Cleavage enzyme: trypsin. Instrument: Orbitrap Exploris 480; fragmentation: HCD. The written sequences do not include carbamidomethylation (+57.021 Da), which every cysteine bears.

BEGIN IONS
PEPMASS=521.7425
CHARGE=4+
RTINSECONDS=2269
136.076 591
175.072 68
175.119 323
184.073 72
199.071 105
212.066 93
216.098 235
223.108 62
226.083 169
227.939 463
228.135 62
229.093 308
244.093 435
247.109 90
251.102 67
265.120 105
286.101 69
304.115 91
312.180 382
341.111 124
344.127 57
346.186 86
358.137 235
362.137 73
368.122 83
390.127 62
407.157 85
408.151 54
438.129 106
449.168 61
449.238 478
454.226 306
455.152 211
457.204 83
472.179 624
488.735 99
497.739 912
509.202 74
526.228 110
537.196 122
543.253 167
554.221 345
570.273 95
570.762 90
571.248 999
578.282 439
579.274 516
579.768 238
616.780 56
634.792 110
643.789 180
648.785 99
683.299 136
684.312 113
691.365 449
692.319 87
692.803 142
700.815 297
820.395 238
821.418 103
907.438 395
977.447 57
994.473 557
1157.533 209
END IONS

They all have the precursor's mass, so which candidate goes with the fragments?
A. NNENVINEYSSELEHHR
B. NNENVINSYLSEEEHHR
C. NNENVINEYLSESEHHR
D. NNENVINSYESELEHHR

Answer: A, NNENVINEYSSELEHHR. Per candidate, the matched b and y ions number 18 for A, 10 for B, 14 for C and 15 for D.

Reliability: 0.99
Peaks accounted for: 136.076 Imm-Y, 175.072 internal SS, 175.119 y1+, 212.066 b2-NH3+, 216.098 internal NE-CO, 223.108 internal YS-CO, 226.083 internal NE-H2O, 228.135 internal IN, 229.093 b2+, 244.093 internal NE, 251.102 internal YS, 286.101 internal SSE-H2O, 304.115 internal SSE, 312.180 y2+, 341.111 b3-NH3+, 346.186 y5++, 358.137 b3+, 407.157 internal NEY, 449.238 y3+, 454.226 y7++, 455.152 b4-NH3+, 457.204 internal NENV, 472.179 b4+, 488.735 y8-H2O++, 497.739 y8++, 543.253 a5+, 554.221 b5-NH3+, 570.273 y9-H2O++, 570.762 y9-NH3++, 571.248 b5+, 578.282 y4+, 579.274 y9++, 634.792 y10-H2O++, 643.789 y10++, 691.365 y5+, 700.815 y11++, 907.438 y7+, 977.447 y8-NH3+, 994.473 y8+, 1157.533 y9+